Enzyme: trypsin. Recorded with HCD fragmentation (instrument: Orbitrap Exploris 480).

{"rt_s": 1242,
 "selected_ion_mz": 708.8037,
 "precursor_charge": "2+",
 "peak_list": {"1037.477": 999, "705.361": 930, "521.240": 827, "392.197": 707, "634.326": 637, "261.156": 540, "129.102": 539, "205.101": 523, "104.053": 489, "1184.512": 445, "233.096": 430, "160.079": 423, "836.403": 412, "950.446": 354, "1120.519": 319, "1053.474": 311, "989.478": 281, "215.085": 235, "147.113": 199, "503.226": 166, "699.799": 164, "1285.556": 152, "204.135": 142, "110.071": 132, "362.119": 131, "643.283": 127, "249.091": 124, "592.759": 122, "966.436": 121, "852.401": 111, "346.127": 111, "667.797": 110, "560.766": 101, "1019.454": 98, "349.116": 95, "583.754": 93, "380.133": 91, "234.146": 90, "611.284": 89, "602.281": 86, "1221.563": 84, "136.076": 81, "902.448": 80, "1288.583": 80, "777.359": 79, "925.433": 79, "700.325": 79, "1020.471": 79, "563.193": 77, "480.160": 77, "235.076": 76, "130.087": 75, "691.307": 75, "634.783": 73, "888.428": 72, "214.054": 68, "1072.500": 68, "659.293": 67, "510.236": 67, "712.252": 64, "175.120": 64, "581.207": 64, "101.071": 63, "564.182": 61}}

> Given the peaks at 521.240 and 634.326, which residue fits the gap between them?
The gap amounts to 113.086; the matching residue is leucine or isoleucine (L/I) at residue mass 113.084.

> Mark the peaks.
104.053 is imm. M; 129.102 is y1-H2O; 130.087 is y1-NH3; 147.113 is y1; 204.135 is y2; 205.101 is a2; 215.085 is b2-H2O; 233.096 is b2; 235.076 is int. M(ox)S; 249.091 is int. TM(ox); 261.156 is y3; 349.116 is int. M(ox)SN; 362.119 is b3-H2O; 380.133 is b3; 392.197 is y4; 480.160 is int. M(ox)SNM; 503.226 is y5-H2O; 510.236 is y10-H2O++; 521.240 is y5; 563.193 is b5-H2O; 564.182 is b5-NH3; 581.207 is b5; 583.754 is y11-H2O++; 592.759 is y11++; 611.284 is y12-CH4SO++; 634.326 is y6; 643.283 is y12++; 699.799 is precursor-H2O++; 705.361 is y7; 712.252 is b6; 836.403 is y8; 950.446 is y9; 1037.477 is y10; 1120.519 is y11-CH4SO; 1184.512 is y11; 1221.563 is y12-CH4SO; 1285.556 is y12

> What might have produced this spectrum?
1. MTM(ox)SNMAIEMGGK | high

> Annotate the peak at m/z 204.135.
m/z 204.135 is due to y2, that is, the last 2 residues (GK), charge 1+.

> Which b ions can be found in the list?
b2, b3, b5 and b6.

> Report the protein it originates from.
3-isopropylmalate dehydratase large subunit (leuC, Q6LY44, Methanococcus maripaludis), residues 211 to 223.

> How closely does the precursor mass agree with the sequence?
Computed m/z 708.8031, giving +0.8 ppm error.